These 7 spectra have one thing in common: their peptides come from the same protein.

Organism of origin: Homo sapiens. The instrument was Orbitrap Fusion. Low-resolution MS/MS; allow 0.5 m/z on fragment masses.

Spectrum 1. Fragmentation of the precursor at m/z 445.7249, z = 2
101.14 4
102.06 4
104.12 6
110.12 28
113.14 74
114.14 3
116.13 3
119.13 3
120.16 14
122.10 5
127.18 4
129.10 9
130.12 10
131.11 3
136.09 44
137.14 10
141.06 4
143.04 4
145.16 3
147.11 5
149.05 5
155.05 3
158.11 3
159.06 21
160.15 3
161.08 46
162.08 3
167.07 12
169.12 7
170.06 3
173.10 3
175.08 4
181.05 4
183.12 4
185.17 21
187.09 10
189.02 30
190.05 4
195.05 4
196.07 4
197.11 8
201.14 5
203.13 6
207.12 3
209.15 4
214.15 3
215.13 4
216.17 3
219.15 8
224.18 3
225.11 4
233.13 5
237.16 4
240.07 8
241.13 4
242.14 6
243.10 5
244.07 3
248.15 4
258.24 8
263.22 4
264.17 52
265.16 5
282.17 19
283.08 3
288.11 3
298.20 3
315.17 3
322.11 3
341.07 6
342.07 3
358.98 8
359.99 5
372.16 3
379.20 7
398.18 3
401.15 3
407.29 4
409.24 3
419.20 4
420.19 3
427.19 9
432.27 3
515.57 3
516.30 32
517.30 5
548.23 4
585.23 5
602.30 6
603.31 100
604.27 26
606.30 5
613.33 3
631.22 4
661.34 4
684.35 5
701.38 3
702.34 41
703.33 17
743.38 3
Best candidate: GMVSAYPR[+10.0083] [high]
Assignments:
  104.12 M immonium
  136.09 Y immonium
  161.08 a2
  167.07 y1-H2O
  185.17 y1
  189.02 b2
  264.17 y2-H2O
  282.17 y2
  288.11 b3
  427.19 y3-H2O
  516.30 y4
  517.30 y4 isotope
  603.31 y5
  604.27 y5 isotope
  684.35 y6-H2O
  702.34 y6
  703.33 y6 isotope

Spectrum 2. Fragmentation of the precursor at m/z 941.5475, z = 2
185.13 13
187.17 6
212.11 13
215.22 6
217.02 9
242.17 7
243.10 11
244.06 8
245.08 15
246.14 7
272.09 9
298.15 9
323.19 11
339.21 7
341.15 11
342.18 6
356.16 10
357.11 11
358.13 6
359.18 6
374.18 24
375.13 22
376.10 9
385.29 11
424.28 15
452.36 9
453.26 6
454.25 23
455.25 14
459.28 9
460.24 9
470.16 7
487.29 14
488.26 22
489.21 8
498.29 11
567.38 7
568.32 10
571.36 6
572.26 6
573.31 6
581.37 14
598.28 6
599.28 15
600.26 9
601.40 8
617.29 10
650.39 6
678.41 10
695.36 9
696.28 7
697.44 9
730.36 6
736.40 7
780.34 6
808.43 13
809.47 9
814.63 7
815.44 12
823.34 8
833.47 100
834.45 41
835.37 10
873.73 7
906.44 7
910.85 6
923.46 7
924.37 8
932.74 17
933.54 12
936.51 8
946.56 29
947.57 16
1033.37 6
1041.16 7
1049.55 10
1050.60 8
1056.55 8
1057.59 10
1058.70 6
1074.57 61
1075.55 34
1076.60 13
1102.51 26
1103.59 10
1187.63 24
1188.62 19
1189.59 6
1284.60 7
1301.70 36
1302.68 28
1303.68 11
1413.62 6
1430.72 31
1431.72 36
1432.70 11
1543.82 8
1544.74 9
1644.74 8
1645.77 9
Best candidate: K[+8.0142]TTIENIQLPHTLLSR[+10.0083] [high]
Assignments:
  185.13 y1
  272.09 y2
  339.21 b3
  385.29 y3
  424.28 a4
  452.36 b4
  498.29 y4
  581.37 b5
  599.28 y5
  678.41 b6-NH3
  695.36 b6
  736.40 y6
  780.34 a7
  808.43 b7
  809.47 b7 isotope
  815.44 y7-H2O
  833.47 y7
  834.45 y7 isotope
  932.74 precursor-H2O 2+
  936.51 b8
  946.56 y8
  947.57 y8 isotope
  1049.55 b9
  1050.60 b9 isotope
  1056.55 y9-H2O
  1057.59 y9-NH3
  1058.70 y9-NH3 isotope
  1074.57 y9
  1075.55 y9 isotope
  1187.63 y10
  1188.62 y10 isotope
  1284.60 y11-NH3
  1301.70 y11
  1302.68 y11 isotope
  1413.62 y12-NH3
  1430.72 y12
  1543.82 y13
  1544.74 y13 isotope
  1644.74 y14
  1645.77 y14 isotope

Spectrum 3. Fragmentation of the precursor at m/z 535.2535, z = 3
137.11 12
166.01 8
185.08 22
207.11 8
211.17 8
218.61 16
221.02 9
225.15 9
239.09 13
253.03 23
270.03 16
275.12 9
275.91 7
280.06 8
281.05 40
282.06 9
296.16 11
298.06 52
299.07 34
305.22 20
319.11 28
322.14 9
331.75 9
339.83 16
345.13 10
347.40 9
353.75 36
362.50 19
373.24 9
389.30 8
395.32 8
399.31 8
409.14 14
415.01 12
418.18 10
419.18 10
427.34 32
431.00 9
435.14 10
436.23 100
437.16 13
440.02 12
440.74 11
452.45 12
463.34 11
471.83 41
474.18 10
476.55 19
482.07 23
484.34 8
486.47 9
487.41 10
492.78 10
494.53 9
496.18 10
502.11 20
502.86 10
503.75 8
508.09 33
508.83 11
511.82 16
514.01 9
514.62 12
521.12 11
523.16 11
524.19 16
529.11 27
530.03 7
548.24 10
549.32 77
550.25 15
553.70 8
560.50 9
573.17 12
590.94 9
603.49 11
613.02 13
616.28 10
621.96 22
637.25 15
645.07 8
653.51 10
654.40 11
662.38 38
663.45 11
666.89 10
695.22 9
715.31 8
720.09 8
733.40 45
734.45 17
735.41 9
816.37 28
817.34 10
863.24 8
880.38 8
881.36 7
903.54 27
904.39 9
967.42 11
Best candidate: C[+57.0215]HTTHSM[+15.9949]ALIHNR[+10.0083] [high]
Assignments:
  185.08 y1
  270.03 a2
  280.06 b2-H2O
  298.06 b2
  319.11 b5 2+
  353.75 b6-H2O 2+
  399.31 b3
  418.18 y3-H2O
  427.34 b7-H2O 2+
  436.23 y3
  437.16 y3 isotope
  440.74 y7 2+
  471.83 b8 2+
  484.34 y8 2+
  549.32 y4
  550.25 y4 isotope
  603.49 y10 2+
  637.25 b5
  653.51 b11 2+
  662.38 y5
  663.45 y5 isotope
  733.40 y6
  734.45 y6 isotope
  880.38 y7
  967.42 y8

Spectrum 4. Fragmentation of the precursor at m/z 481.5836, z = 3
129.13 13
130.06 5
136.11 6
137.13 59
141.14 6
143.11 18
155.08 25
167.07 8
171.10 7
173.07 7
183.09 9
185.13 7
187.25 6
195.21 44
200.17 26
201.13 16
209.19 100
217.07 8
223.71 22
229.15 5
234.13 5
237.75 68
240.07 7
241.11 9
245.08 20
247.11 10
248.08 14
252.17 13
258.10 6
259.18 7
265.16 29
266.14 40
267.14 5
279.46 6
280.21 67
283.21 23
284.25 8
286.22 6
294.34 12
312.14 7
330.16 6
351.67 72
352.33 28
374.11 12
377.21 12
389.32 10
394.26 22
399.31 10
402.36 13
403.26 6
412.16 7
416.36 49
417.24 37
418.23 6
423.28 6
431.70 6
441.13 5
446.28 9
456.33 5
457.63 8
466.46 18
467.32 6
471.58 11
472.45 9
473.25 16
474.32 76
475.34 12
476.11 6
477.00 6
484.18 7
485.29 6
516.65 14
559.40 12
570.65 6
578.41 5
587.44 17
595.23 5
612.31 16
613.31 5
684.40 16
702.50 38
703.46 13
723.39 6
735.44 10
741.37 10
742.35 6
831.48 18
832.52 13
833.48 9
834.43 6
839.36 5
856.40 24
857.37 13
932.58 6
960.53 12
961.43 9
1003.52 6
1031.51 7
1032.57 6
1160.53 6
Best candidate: R[+10.0083]LHGLDEEAEQK[+8.0142] [high]
Assignments:
  137.13 y1-H2O
  155.08 y1
  209.19 b3 2+
  237.75 b4 2+
  252.17 a2
  265.16 y2-H2O
  266.14 y2-NH3
  280.21 b2
  283.21 y2
  294.34 b5 2+
  351.67 b6 2+
  389.32 a3
  394.26 y3-H2O
  399.31 b3-H2O
  412.16 y3
  416.36 b7 2+
  446.28 a4
  456.33 b4-H2O
  474.32 b4
  475.34 b4 isotope
  559.40 a5
  587.44 b5
  612.31 y5
  613.31 y5 isotope
  684.40 b6-H2O
  702.50 b6
  703.46 b6 isotope
  723.39 y6-H2O
  741.37 y6
  742.35 y6 isotope
  831.48 b7
  839.36 y7-NH3
  856.40 y7
  857.37 y7 isotope
  960.53 b8
  961.43 b8 isotope
  1031.51 b9
  1032.57 b9 isotope
  1160.53 b10

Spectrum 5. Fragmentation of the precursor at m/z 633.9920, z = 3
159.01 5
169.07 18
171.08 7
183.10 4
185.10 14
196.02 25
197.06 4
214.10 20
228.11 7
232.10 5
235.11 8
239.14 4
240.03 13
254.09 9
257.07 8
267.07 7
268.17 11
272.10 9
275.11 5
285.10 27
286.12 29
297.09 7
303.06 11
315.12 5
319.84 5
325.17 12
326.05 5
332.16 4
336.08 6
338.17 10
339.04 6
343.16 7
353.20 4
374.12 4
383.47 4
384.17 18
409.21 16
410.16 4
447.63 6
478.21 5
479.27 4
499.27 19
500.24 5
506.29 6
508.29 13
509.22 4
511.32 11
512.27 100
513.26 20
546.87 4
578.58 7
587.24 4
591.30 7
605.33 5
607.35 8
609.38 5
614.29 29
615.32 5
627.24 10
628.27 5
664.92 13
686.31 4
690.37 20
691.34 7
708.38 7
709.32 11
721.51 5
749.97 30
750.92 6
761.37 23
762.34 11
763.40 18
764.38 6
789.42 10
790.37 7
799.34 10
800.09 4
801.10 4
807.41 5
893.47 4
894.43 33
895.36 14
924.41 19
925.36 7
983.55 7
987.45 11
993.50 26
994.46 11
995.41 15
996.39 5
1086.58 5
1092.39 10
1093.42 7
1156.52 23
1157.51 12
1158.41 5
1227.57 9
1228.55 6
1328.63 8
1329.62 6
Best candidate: GSSAVGLTAYVMK[+8.0142]DPETR[+10.0083] [high]
Assignments:
  185.10 y1
  214.10 b3-H2O
  232.10 b3
  268.17 y2-H2O
  275.11 a4
  285.10 b4-H2O
  286.12 y2
  303.06 b4
  384.17 b5-H2O
  512.27 y4
  513.26 y4 isotope
  614.29 y10 2+
  627.24 y5
  628.27 y5 isotope
  664.92 y11 2+
  721.51 y12 2+
  749.97 y13 2+
  763.40 y6
  764.38 y6 isotope
  894.43 y7
  895.36 y7 isotope
  993.50 y8
  994.46 y8 isotope
  1156.52 y9
  1157.51 y9 isotope
  1227.57 y10
  1228.55 y10 isotope
  1328.63 y11
  1329.62 y11 isotope

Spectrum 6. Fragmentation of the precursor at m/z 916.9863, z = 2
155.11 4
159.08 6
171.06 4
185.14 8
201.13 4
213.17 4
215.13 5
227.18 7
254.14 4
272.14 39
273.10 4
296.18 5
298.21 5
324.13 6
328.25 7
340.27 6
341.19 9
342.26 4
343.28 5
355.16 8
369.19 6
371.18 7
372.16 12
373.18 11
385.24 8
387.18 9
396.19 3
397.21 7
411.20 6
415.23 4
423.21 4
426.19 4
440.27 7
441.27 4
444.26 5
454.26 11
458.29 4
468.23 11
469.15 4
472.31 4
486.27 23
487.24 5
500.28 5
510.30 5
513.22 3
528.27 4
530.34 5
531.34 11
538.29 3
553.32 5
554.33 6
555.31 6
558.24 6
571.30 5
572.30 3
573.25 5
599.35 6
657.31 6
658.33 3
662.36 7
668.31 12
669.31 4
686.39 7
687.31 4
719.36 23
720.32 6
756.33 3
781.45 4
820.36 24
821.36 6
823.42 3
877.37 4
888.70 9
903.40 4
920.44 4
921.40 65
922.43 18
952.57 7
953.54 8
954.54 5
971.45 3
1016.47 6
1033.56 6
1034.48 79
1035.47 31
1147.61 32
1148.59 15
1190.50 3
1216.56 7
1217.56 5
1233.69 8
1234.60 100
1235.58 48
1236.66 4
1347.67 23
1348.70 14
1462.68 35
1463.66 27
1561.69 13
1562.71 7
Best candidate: TGIVDISILTTGMSATSR[+10.0083] [high]
Assignments:
  159.08 b2
  185.14 y1
  272.14 y2 or b3
  343.28 a4
  355.16 y3-H2O
  371.18 b4
  373.18 y3
  426.19 y4-H2O
  444.26 y4
  458.29 a5
  468.23 b5-H2O
  469.15 b5-H2O isotope
  486.27 b5
  487.24 b5 isotope
  513.22 y5-H2O
  531.34 y5
  571.30 a6
  599.35 b6
  662.36 y6
  668.31 b7-H2O
  669.31 b7-H2O isotope
  686.39 b7
  687.31 b7 isotope
  719.36 y7
  720.32 y7 isotope
  820.36 y8
  821.36 y8 isotope
  903.40 y9-H2O
  921.40 y9
  922.43 y9 isotope
  1016.47 y10-H2O
  1034.48 y10
  1035.47 y10 isotope
  1147.61 y11
  1148.59 y11 isotope
  1216.56 y12-H2O
  1234.60 y12
  1235.58 y12 isotope
  1347.67 y13
  1348.70 y13 isotope
  1462.68 y14
  1463.66 y14 isotope
  1561.69 y15 or b16

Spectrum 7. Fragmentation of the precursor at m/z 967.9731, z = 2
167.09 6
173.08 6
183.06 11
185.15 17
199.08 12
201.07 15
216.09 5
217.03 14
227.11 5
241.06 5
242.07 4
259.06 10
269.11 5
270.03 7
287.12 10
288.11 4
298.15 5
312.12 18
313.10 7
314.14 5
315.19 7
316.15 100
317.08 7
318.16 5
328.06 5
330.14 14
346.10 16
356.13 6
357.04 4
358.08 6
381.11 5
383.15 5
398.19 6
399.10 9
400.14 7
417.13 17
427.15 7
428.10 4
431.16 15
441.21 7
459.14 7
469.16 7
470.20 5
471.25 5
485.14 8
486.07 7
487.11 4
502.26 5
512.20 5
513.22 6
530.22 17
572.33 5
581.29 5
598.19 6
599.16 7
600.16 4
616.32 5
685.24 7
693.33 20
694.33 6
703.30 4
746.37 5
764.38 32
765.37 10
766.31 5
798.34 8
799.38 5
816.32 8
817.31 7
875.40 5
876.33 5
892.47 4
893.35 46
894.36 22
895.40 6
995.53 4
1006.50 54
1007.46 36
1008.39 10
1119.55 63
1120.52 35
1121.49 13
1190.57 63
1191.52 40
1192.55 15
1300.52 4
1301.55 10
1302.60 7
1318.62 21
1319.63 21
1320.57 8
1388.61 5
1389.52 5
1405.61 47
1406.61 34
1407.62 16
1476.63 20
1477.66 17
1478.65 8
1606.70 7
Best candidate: LSEEASQALIEAYVDMR[+10.0083] [high]
Assignments:
  167.09 y1-H2O
  173.08 a2
  183.06 b2-H2O
  185.15 y1
  201.07 b2
  298.15 y2-H2O
  312.12 b3-H2O
  316.15 y2
  330.14 b3
  431.16 y3
  441.21 b4-H2O
  459.14 b4
  502.26 a5
  530.22 b5 or y4
  599.16 b6-H2O
  693.33 y5
  694.33 y5 isotope
  746.37 y6-H2O
  764.38 y6
  765.37 y6 isotope
  798.34 b8-H2O
  816.32 b8
  875.40 y7-H2O
  893.35 y7
  894.36 y7 isotope
  1006.50 y8
  1007.46 y8 isotope
  1119.55 y9
  1120.52 y9 isotope
  1190.57 y10
  1191.52 y10 isotope
  1301.55 y11-NH3
  1302.60 y11-NH3 isotope
  1318.62 y11
  1319.63 y11 isotope
  1405.61 y12 or b13
  1476.63 y13
  1477.66 y13 isotope

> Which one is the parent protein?
DNA replication licensing factor MCM4 (MCM4, P33991).

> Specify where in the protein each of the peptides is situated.
CHTTHSMALIHNR (331-343), RLHGLDEEAEQK (428-439), GSSAVGLTAYVMKDPETR (537-554), KTTIENIQLPHTLLSR (628-643), LSEEASQALIEAYVDMR (702-718), GMVSAYPR (725-732), TGIVDISILTTGMSATSR (778-795).

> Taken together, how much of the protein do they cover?
102 of the 863 residues, or 12%.